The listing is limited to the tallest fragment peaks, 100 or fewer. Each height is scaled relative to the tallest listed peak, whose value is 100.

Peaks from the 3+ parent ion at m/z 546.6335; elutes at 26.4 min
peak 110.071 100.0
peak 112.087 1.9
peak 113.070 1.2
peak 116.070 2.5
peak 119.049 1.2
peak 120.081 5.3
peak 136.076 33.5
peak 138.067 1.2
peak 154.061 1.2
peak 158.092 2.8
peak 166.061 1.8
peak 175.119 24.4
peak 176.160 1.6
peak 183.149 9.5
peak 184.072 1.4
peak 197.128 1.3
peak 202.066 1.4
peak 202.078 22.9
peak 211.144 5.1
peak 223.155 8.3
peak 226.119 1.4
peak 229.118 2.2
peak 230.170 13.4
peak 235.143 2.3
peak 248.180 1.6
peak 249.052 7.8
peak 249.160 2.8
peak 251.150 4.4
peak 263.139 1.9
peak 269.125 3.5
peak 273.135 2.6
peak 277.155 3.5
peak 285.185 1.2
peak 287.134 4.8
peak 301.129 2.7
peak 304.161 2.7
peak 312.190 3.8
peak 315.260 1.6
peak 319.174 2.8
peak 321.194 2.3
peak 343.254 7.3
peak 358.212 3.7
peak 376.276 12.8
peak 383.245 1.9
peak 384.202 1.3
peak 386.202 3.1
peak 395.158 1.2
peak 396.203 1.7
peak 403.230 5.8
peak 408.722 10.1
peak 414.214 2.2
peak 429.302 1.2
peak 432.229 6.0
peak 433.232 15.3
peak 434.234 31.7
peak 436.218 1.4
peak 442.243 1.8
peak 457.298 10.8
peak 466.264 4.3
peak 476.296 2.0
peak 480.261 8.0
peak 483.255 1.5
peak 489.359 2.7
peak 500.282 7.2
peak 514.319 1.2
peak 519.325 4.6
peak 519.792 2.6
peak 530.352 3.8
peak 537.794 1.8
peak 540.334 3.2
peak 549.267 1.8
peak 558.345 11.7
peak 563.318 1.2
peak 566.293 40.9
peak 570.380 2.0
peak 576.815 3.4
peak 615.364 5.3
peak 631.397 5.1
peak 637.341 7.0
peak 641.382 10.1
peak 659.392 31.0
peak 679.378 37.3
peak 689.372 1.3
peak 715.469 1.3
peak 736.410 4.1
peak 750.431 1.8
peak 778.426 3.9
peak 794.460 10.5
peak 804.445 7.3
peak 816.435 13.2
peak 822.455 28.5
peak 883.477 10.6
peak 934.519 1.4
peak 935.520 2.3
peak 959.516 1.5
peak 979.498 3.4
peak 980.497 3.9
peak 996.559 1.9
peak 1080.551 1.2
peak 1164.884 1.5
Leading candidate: (tmt)-INTTYHIYVER (prob. 99%)
Elemental formula: C72[13C]4H117N18[15N]O21 | Error: +0.7 ppm | Share of listed intensity explained: 67% | Bond coverage: 10 of 10 | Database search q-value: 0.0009 | Measured neutral mass: 1636.879 Da | Specificity: one end was not made by the enzyme
Annotated peaks: 110.07: imm H, 566.29: y4, 679.38: y5, 136.08: imm Y, 659.39: b4, 822.46: b5, 175.12: y1, 230.17: whole tag, 816.44: y6, 558.35: b3, 457.30: b2, 794.46: a5, 408.72: y6 2+, 641.38: b4-H2O, 223.16: internal HI-CO, 480.26: b6 2+, 343.25: b1, 804.45: b5-H2O, 403.23: y3, 631.40: a4, 287.13: y2-NH3, 251.15: internal HI, 980.50: y7 13C, 530.35: a3, 277.16: internal IY, 979.50: y7, 540.33: b3-H2O, 386.20: y3-NH3, 249.16: internal IY-CO, 158.09: y1-NH3, 304.16: y2, 301.13: internal YH, 273.14: internal YH-CO, 235.14: internal YV-CO, 414.21: internal YHI, 229.12: internal VE, 112.09: imm R-NH3, 263.14: internal YV, 549.27: y4-NH3, 315.26: a1, 959.52: b6, 1080.55: y8, 429.30: a2

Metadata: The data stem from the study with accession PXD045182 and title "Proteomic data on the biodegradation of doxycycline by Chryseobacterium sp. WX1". The sample was prepared from Chryseobacterium sp. P567. Recorded for this sample: strain: WX1; material: cells; time: 24 h; medium: doxycycline degradation medium. The proteins underwent trypsin digestion. Acquisition details: instrument Orbitrap Exploris 480, fragmentation HCD.